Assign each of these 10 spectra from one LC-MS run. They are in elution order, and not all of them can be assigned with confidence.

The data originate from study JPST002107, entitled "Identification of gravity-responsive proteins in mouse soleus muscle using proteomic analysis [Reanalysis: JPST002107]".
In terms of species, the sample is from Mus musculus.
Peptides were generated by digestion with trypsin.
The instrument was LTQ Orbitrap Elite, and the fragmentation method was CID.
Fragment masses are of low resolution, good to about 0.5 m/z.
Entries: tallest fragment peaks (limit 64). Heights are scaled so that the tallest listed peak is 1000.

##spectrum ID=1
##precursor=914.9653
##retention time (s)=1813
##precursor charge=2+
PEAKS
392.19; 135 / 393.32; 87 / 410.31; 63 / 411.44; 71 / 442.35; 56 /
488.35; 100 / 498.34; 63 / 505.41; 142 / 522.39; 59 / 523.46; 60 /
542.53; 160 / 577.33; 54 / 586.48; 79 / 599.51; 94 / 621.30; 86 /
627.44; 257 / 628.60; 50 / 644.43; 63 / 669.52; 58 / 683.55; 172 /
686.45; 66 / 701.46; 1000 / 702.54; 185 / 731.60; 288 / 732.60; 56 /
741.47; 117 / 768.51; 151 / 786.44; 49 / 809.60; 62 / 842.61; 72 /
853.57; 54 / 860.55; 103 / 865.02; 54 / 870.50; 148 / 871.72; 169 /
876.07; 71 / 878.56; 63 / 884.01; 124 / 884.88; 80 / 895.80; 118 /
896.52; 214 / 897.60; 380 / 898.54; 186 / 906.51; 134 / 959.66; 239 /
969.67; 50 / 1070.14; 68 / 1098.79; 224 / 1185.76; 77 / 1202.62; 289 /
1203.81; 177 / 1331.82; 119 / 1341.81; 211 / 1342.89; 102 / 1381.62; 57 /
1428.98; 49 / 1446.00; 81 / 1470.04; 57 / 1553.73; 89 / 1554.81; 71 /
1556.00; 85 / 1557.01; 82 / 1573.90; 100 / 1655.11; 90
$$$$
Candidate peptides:
- VRELENEVENEQK(+57.02)R (strong)
Molecular formula: C74H125N25O29 | Explained intensity: 38% | Backbone bonds with an ion: 10 of 13 | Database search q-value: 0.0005
Ion assignments: y3 at 488.35, y5 at 731.60, y6 at 860.55, y7 at 959.66, y9 at 1202.62, y10 at 1331.82, y12 at 1573.90, b4 at 498.34, b5 at 627.44, b6 at 741.47, b7 at 870.50, b8 at 969.67, b9 at 1098.79, b11 at 1341.81, b12 at 1470.04, b13 at 1655.11, y9-NH3 at 1185.76, b7-NH3 at 853.57, a5 or y4-H2O at 599.51, b5 isotope at 628.60, y5 isotope at 732.60, y9 isotope at 1203.81, b11 isotope at 1342.89

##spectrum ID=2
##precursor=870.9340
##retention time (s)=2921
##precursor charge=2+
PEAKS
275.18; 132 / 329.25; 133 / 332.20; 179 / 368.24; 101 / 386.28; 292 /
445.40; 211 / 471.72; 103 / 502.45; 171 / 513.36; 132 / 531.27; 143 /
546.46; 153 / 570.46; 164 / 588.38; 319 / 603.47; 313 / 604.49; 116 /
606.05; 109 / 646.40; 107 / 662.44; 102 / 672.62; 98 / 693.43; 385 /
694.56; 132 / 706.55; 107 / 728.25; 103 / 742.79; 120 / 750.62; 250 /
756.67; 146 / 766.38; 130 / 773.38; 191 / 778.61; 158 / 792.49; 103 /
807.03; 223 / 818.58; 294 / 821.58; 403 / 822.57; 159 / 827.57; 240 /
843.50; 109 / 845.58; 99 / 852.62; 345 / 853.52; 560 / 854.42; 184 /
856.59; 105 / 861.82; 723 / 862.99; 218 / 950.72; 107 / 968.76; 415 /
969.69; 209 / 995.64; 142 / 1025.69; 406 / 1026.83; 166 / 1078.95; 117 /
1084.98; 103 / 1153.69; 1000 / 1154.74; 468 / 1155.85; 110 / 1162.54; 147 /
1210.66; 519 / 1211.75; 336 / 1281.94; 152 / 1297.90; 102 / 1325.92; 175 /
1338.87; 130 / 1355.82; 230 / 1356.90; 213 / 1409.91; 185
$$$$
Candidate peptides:
- (+57.02)-AGAESDGQFQFTGIKK (moderate)
Ion assignments: y2 at 275.18, y4 at 445.40, y5 at 546.46, y6 at 693.43, y7 at 821.58, y8 at 968.76, y10 at 1153.69, y12 at 1355.82, y14++ at 778.61, y15++ at 807.03, b4 at 386.28, b6 at 588.38, b8 at 773.38, b4-H2O at 368.24, prec-H2O++ at 861.82, y6 isotope at 694.56, y7 isotope at 822.57, y8 isotope at 969.69, y10 isotope at 1154.74, y12 isotope at 1356.90

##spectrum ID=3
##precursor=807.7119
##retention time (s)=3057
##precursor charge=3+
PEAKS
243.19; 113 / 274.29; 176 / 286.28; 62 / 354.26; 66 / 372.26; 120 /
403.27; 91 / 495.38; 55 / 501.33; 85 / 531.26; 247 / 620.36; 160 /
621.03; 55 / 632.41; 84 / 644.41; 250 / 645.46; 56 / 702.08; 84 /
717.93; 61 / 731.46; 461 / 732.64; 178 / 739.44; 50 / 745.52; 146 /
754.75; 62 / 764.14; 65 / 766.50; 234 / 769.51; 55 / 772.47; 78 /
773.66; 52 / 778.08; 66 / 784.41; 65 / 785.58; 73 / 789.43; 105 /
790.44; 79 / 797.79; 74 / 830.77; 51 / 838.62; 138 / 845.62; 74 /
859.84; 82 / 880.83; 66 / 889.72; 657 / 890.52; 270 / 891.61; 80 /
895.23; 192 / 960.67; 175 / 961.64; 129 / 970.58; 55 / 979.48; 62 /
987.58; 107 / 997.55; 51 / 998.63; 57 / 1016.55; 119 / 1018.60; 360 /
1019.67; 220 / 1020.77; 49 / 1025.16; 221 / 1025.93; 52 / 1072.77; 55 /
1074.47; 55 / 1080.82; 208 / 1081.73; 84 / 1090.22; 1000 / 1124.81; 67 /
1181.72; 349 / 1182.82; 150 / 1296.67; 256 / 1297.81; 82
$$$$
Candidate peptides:
- GK(+58.01)EEMLNQHDYESASLQEVR (weak)
Ion assignments: y2 at 274.29, y3 at 403.27, y4 at 531.26, y5 at 644.41, y6 at 731.46, y9 at 1018.60, y10 at 1181.72, y11 at 1296.67, y14++ at 838.62, y15++ at 895.23, y16++ at 960.67, y17++ at 1025.16, b10++ at 621.03, b18++ at 1074.47, y7-H2O at 784.41, y7-NH3 at 785.58, y13-H2O++ at 772.47, b8-H2O at 970.58, b15++ or y8 at 889.72, y5 isotope at 645.46, y6 isotope at 732.64, y9 isotope at 1019.67, y11 isotope at 1297.81

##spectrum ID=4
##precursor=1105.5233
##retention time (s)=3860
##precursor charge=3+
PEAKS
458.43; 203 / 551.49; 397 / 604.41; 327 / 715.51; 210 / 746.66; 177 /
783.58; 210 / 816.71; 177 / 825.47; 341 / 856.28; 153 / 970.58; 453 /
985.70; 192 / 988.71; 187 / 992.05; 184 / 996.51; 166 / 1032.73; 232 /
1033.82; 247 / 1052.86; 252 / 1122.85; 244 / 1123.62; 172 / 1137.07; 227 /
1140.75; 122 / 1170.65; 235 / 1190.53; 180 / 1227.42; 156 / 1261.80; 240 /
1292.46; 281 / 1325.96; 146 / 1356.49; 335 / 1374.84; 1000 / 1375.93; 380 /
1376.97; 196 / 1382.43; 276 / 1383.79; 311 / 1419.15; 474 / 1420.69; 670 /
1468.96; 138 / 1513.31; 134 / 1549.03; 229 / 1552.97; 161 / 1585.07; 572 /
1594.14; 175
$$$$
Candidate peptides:
- SALAHALQSSRHDC(+57.02)DLLREQYEEEQEAK isolated at M+1 (weak)
- SALAHALQSSRHDC(+57.02)DLLREQ(+0.98)YEEEQEAK (very weak)
- SALAHALQSSR(+0.98)HDC(+57.02)DLLREQYEEEQEAK (very weak)
- SALAHALQ(+0.98)SSRHDC(+57.02)DLLREQYEEEQEAK (very weak)
Ion assignments, taking the likeliest candidate: y5 at 604.41, y15++ at 970.58, y18+++ at 783.58, y20++ at 1261.80, y21++ at 1325.96, y22++ at 1382.43, y26+++ at 1052.86, b6 at 551.49, b11 at 1122.85, b13 at 1374.84, b15++ at 825.47, b26++ at 1549.03, y4-NH3 at 458.43, b15-H2O++ at 816.71, b13 isotope at 1375.93

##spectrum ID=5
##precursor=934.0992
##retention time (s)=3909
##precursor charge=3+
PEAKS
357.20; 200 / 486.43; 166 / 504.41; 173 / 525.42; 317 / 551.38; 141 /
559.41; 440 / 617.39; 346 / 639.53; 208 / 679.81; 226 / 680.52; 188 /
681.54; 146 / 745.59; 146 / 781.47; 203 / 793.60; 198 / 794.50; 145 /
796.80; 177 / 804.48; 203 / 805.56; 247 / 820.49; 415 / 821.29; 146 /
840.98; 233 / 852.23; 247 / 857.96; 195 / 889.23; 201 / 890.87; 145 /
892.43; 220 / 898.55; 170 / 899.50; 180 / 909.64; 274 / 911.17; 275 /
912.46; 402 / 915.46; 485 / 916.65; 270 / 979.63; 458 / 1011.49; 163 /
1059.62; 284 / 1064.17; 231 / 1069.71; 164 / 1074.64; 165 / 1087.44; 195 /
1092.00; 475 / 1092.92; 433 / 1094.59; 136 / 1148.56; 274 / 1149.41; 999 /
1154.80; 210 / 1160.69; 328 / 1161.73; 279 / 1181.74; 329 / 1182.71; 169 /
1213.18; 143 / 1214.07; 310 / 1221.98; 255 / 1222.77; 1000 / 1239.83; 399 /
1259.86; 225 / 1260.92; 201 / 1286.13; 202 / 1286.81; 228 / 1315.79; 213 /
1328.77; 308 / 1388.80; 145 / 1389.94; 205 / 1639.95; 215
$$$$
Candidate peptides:
- VEKFIYENHPDVFSDSSMDHFQK isolated at M+1 (very strong)
Molecular formula: C126H179N31O40S | Explained intensity: 40% | Backbone bonds with an ion: 14 of 22 | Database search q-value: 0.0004
Ion assignments: y4 at 559.41, y6 at 805.56, y7 at 892.43, y8 at 979.63, y9 at 1094.59, y10 at 1181.74, y11 at 1328.77, y14 at 1639.95, y14++ at 820.49, y15++ at 889.23, y18++ at 1092.00, y19++ at 1148.56, y21++ at 1286.13, y21+++ at 857.96, b4 at 504.41, b5 at 617.39, b7 at 909.64, b9 at 1160.69, b15++ at 911.17, b20+++ at 793.60, y20-H2O++ at 1213.18, b4-H2O at 486.43, b10-H2O at 1239.83, b9 isotope at 1161.73, y10 isotope at 1182.71

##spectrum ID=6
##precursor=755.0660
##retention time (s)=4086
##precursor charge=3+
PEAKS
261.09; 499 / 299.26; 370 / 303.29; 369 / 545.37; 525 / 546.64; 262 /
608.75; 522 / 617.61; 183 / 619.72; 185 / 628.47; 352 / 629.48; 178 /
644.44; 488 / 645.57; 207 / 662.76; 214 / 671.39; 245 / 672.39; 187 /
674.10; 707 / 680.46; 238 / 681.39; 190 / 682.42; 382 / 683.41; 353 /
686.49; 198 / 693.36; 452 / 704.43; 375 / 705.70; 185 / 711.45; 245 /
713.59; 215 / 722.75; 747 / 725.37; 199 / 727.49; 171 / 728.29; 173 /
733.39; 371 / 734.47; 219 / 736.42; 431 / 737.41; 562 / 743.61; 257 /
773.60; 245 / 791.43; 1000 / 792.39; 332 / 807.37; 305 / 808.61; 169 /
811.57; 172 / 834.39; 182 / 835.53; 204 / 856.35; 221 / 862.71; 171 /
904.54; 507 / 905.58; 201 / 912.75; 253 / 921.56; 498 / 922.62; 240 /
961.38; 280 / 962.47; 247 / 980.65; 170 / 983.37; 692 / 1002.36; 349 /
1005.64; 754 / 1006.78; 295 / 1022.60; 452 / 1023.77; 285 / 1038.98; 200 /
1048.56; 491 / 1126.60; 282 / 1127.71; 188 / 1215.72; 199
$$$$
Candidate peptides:
- (+57.02)-LQGGKDFNMPLTISSLKDGGK (very weak)
Ion assignments: y3 at 261.09, y7 at 704.43, y8 at 791.43, y9 at 904.54, y10 at 1005.64, y12 at 1215.72, y12++ at 608.75, y13++ at 674.10, y19++ at 983.37, b2 at 299.26, b9 at 1048.56, b12++ at 680.46, b18++ at 1002.36, y7-H2O at 686.49, b12-H2O++ at 671.39, y8 isotope at 792.39, y9 isotope at 905.58, y10 isotope at 1006.78

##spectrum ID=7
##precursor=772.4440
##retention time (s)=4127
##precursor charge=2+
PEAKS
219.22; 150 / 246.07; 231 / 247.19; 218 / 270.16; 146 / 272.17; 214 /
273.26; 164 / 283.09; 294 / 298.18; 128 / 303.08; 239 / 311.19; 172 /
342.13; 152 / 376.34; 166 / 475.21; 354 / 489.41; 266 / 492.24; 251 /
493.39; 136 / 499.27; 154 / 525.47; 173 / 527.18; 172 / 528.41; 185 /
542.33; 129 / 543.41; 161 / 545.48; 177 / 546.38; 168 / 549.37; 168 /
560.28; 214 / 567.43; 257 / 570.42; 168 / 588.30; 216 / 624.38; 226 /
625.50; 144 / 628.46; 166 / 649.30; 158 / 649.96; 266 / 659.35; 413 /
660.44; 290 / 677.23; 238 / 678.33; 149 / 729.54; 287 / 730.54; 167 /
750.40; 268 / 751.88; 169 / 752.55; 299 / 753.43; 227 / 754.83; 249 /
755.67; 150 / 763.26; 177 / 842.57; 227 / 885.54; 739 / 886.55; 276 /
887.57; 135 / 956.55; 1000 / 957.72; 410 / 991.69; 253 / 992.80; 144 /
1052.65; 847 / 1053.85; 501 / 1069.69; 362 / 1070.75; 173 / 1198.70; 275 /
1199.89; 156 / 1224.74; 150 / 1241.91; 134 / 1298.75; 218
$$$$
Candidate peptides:
- FVVELADPKLE(+57.02)VK (weak)
- FVVELADPK(+57.02)LEVK (very weak)
Ion assignments, taking the likeliest candidate: y2 at 246.07, y4 at 545.48, y7 at 885.54, y8 at 956.55, y9 at 1069.69, y10 at 1198.70, b2 at 247.19, b4 at 475.21, b5 at 588.30, b6 at 659.35, b11 at 1298.75, y9-NH3 at 1052.65, b5-H2O at 570.42, a2 at 219.22, a5 at 560.28, y7 isotope at 886.55, y8 isotope at 957.72, y9 isotope at 1070.75, y10 isotope at 1199.89

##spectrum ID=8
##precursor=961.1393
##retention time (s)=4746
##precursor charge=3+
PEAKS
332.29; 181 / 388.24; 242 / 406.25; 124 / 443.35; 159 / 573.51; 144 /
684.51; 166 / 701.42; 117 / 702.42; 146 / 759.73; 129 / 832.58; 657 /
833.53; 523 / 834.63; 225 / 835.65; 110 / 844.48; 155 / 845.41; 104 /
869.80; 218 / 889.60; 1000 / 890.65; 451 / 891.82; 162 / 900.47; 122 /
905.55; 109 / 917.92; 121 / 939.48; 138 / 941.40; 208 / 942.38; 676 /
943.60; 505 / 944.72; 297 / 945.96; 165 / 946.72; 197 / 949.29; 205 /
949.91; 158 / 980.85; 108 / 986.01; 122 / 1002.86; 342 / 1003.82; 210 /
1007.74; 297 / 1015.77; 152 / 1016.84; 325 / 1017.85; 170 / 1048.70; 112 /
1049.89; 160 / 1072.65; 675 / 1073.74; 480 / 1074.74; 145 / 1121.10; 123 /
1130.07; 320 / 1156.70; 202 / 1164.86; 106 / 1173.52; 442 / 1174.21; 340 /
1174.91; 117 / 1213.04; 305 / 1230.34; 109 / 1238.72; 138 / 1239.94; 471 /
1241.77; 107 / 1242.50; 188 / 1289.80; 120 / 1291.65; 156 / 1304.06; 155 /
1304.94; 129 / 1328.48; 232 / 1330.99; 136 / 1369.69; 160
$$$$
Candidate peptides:
- EFEMSNLQSKIEDEQALGMQLQK(+57.02)K (weak)
- EFEMSNLQSKIEDEQALGMQLQKK(+57.02) (very weak)
Ion assignments, taking the likeliest candidate: y2 at 332.29, y4 at 573.51, y5 at 701.42, y6 at 832.58, y7 at 889.60, y8 at 1002.86, y11 at 1330.99, y14++ at 844.48, y18++ at 1072.65, y19++ at 1130.07, y20++ at 1173.52, y21++ at 1238.72, b3 at 406.25, y3-NH3 at 443.35, y5-NH3 at 684.51, b3-H2O at 388.24, b11-H2O at 1289.80, y7 isotope at 890.65, y8 isotope at 1003.82

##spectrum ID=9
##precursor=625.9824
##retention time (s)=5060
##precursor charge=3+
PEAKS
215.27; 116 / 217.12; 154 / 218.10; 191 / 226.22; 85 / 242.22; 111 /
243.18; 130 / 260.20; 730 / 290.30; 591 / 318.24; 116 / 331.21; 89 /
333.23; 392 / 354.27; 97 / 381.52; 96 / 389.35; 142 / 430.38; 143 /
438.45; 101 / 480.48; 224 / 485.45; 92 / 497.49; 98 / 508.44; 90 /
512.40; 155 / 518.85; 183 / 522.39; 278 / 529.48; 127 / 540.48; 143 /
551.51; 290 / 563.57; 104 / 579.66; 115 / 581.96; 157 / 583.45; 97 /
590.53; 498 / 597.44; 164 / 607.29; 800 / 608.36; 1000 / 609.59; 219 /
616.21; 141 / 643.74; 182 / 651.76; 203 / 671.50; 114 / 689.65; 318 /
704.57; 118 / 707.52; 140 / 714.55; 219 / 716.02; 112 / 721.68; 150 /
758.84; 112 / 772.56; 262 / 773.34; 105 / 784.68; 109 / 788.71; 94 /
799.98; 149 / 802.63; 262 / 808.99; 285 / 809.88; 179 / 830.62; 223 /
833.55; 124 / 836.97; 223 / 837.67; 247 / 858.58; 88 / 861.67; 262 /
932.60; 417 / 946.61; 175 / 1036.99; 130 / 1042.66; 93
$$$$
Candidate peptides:
- C(+57.02)GDLEEELKIVTNN(+0.98)LK (moderate)
- C(+57.02)GDLEEELKIVTN(+0.98)NLK (very weak)
Ion assignments, taking the likeliest candidate: y2 at 260.20, y5 at 590.53, y6 at 689.65, y7 at 802.63, y9++ at 522.39, y11++ at 651.76, y12++ at 716.02, y13++ at 772.56, y15++ at 858.58, b2 at 218.10, b3 at 333.23, b6 at 704.57, b7 at 833.55, b8 at 946.61, b14++ at 808.99, y6-H2O at 671.50

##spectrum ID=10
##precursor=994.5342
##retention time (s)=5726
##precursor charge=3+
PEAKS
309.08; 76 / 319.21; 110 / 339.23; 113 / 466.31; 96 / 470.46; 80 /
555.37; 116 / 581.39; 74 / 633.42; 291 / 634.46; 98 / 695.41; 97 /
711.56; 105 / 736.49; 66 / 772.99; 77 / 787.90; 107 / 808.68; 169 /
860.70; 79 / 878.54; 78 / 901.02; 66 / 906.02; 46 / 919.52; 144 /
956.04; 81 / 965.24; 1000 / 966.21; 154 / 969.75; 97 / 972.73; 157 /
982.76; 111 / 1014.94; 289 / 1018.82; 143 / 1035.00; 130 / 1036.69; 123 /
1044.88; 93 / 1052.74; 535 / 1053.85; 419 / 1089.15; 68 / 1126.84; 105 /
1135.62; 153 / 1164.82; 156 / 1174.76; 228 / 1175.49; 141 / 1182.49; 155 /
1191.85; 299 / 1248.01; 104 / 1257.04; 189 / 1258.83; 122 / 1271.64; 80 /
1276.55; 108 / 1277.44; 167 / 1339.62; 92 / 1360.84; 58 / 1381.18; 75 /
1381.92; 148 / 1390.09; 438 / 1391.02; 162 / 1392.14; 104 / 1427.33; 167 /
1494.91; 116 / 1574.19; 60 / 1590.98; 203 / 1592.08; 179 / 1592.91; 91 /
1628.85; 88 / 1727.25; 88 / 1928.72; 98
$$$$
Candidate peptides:
- LLGWIQNKVPQLPITNFNRDWQDGK isolated at M+1 (moderate)
- LLGWIQNKVPQLPITN(+0.98)FNRDWQDGK (very weak)
- LLGWIQNKVPQLPITNFN(+0.98)RDWQDGK (very weak)
Ion assignments, taking the likeliest candidate: y3 at 319.21, y5 at 633.42, y8 at 1018.82, y13 at 1590.98, y16++ at 965.24, y17++ at 1014.94, y19++ at 1135.62, b4 at 470.46, b6 at 711.56, b9 at 1052.74, b20++ at 1174.76, y19-H2O++ at 1126.84, b7-NH3 at 808.68, b21-H2O++ at 1258.83, y5 isotope at 634.46, b9 isotope at 1053.85, y13 isotope at 1592.08